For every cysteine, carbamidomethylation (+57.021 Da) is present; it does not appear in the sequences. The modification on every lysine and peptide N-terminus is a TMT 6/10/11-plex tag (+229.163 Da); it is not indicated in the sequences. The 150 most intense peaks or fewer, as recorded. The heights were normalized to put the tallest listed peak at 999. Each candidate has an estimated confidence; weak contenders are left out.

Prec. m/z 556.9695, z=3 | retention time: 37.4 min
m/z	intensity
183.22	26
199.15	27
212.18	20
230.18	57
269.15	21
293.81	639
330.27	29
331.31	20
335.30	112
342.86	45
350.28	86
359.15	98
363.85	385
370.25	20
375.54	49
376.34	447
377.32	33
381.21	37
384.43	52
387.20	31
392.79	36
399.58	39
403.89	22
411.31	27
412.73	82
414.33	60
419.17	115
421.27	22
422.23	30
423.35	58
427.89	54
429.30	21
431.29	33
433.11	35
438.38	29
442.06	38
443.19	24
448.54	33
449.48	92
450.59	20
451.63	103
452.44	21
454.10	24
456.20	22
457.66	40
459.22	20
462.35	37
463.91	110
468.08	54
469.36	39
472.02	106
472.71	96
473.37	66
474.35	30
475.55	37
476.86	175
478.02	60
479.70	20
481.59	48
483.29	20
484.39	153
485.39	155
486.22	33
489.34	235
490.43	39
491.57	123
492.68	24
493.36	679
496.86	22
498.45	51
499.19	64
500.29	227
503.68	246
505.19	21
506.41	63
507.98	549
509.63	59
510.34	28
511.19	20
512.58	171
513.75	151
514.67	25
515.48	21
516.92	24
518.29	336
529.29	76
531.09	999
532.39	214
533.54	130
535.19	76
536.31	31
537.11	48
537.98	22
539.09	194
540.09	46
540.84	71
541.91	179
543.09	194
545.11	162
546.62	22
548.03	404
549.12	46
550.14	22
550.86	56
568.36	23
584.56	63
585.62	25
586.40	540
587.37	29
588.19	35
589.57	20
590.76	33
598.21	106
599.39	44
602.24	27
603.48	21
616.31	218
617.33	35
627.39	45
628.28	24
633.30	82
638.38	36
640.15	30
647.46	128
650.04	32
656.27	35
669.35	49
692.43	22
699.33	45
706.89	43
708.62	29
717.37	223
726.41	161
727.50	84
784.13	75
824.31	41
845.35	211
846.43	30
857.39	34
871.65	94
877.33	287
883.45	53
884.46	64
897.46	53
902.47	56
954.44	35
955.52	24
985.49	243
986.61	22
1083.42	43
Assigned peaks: 376.34 [y1 +K], 489.34 [y2 +L], 586.40 [y3 +P], 293.81 [y3++], 412.73 [y5++ +GT(ph)], 476.86 [y6++ +Q], 616.31 [b4], 717.37 [b5 +T], 845.35 [b6 +Q], 902.47 [b7 +G], 451.63 [b7++], 1083.42 [b8 +T(ph)], 647.46 [b10++ +PL], 335.30 [y4-H3PO4++], 726.41 [y5-H3PO4], 363.85 [y5-H3PO4++], 518.29 [y7-H2O++], 350.28 [b5-H2O++], 985.49 [b8-H3PO4], 493.36 [b8-H3PO4++], 541.91 [b9-H3PO4++], 359.15 [b1 or b5++], 377.32 [y1 13C], 490.43 [y2 13C], 587.37 [y3 13C], 617.33 [b4 13C], 727.50 [y5-H3PO4 13C], 846.43 [b6 13C], 986.61 [b8-H3PO4 13C]
Call: EGSITQGT(ph)PLK
Est. probability: 99%
PTMs: phosphorylation on T8
Chemical formula: C64[13C]8H124N15[15N]2O25P
Theoretical neutral mass: 1667.8901 Da
Precursor mass error: -2.1 ppm
Backbone bonds with an ion: 7 of 10
Source protein: Nuclear receptor corepressor 2 (NCOR2, Q9Y618)
Species: Homo sapiens

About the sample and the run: The sample was taken from Homo sapiens. Nuclear/cytosolic fractionation; LysC/trypsin digestion, TMT labelling and pooling, Fe-NTA phosphopeptide enrichment, high-pH reversed-phase fractionation (6 fractions); nanoLC on Accucore150 C18, Orbitrap Fusion Lumos, SPS-MS3 TMT. Sample details: strain: HEK293T; material: cells; extract: phosphopeptide enrichment (Fe-NTA); fraction: 5. Protease used: trypsin. Peptides were fragmented with CID and the spectra were recorded on Orbitrap Fusion Lumos. The fragment scans are low resolution (about ±0.5 m/z).